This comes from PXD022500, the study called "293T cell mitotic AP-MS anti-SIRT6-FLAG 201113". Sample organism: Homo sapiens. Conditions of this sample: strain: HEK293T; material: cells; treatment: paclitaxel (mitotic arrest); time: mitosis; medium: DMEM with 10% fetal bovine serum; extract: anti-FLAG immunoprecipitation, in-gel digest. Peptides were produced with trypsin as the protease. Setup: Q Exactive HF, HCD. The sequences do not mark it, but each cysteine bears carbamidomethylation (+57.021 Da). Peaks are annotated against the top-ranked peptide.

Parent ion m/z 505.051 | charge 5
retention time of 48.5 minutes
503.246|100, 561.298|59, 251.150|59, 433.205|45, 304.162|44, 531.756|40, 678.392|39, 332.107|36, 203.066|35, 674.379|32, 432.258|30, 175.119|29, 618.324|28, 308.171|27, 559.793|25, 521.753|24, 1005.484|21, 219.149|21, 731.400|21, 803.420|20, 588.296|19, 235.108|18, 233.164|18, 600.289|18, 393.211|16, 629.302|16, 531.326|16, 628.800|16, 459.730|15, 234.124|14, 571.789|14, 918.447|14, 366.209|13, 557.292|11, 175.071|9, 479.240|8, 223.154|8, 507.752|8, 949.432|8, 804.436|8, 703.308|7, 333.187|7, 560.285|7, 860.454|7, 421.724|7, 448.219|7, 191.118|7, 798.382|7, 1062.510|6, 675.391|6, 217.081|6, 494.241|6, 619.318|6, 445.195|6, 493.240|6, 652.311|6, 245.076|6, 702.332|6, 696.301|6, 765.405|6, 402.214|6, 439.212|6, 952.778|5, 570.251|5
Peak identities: -
Possible identities: no confident match
Neutral mass: 2520.219 Da